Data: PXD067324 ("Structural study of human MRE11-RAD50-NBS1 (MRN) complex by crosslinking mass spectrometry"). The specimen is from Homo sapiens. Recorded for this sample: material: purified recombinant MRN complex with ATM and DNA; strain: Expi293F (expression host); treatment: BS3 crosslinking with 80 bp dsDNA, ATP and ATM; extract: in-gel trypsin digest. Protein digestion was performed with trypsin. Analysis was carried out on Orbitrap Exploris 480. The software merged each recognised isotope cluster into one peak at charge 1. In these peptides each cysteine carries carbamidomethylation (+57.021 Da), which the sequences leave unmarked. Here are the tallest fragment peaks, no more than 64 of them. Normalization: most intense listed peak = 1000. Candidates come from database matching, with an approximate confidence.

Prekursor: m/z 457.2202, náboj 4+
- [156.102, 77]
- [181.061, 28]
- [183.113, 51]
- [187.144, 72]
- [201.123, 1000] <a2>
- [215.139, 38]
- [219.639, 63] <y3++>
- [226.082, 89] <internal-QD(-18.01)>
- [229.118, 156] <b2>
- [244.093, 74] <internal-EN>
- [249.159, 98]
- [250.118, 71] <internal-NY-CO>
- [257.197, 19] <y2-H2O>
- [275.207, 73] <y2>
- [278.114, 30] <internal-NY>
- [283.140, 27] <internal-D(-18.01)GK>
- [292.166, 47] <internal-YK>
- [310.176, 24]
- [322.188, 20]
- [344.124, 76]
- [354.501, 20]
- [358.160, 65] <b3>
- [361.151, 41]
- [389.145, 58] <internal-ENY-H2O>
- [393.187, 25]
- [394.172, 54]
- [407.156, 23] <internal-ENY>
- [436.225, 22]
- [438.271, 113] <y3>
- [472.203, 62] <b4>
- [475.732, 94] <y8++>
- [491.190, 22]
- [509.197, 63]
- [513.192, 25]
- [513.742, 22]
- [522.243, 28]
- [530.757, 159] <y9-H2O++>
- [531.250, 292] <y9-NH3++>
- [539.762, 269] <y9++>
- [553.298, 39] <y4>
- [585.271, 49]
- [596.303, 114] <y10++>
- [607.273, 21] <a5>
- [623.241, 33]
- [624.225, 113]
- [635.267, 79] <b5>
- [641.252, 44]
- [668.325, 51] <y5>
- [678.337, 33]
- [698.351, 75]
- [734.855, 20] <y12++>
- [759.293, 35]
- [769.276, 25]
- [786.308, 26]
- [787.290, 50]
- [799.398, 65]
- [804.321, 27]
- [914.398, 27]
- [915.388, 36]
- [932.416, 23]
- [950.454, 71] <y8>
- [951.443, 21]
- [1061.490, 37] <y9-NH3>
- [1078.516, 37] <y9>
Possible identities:
- DIENYIQD(-18.01)GKDDYKK | 85%
Chemical formula: C80H120N20O29
Monoisotopic mass: 1824.8530 Da
Precursor error: -0.7 ppm
Intensity explained: 69%
Bonds covered: 10 of 14
Taxon: Homo sapiens
Observed mass: 1824.852 Da
Order not fixed by the main ion series: D1-I2, D8-K10